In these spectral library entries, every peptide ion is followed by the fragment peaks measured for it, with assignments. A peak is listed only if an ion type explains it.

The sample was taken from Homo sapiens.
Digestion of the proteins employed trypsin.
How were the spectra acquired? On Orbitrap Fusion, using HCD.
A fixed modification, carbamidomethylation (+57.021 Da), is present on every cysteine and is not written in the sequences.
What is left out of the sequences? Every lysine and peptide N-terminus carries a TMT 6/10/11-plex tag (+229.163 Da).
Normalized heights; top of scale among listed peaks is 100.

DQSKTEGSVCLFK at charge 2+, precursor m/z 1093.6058
- (230.170,85) "whole tag"
- (345.197,24) "b1"
- (376.275,65) "y1"
- (473.256,12) "b2"
- (523.344,42) "y2"
- (560.288,6) "b3"
- (636.429,19) "y3"
- (695.883,7) "b9++"
- (775.897,29) "b10++"
- (796.458,39) "y4"
- (813.970,8) "y10++"
- (832.438,15) "b11++"
- (857.483,17) "y11++"
- (889.553,14) "a4"
- (895.526,12) "y5"
- (905.973,12) "b12++"
- (912.506,8) "y12-H2O++"
- (913.001,23) "y12-NH3++"
- (917.546,32) "b4"
- (921.513,100) "y12++"
- (982.559,11) "y6"
- (1018.591,16) "b5"
- (1039.581,47) "y7"
- (1084.602,60) "prec-H2O++"
- (1119.637,6) "a6"
- (1147.635,36) "b6"
- (1168.624,16) "y8"
- (1204.662,14) "b7"
- (1269.669,29) "y9"
- (1273.684,5) "b8-H2O"
- (1291.691,18) "b8"
- (1390.753,19) "b9"
- (1522.786,6) "a10"
- (1550.788,16) "b10"
- (1626.923,5) "y10"
- (1635.881,8) "a11"
- (1663.864,24) "b11"
- (1713.968,9) "y11"
- (1782.942,8) "a12"
- (1810.935,24) "b12"
- (1842.015,12) "y12"
Estimated confidence: almost certain, 99%

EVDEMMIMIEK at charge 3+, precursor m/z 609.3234
- (102.055,3) "immonium E"
- (104.053,38) "immonium M"
- (215.138,2) "internal IE-CO"
- (217.137,20) "internal MI-CO"
- (230.170,15) "whole tag"
- (243.133,2) "internal IE"
- (245.132,6) "internal MI"
- (309.704,2) "y3++"
- (359.213,3) "b1"
- (376.275,48) "y1"
- (458.279,4) "b2"
- (487.307,7) "y2-H2O"
- (505.318,82) "y2"
- (573.307,12) "b3"
- (618.403,62) "y3"
- (674.357,3) "a4"
- (702.351,48) "b4"
- (731.439,2) "y4-H2O"
- (749.443,51) "y4"
- (805.399,7) "a5"
- (833.392,100) "b5"
- (862.529,14) "y5"
- (936.438,8) "a6"
- (964.432,91) "b6"
- (1049.523,3) "a7"
- (1077.515,27) "b7"
- (1208.552,8) "b8"
Estimated confidence: almost certain, 99%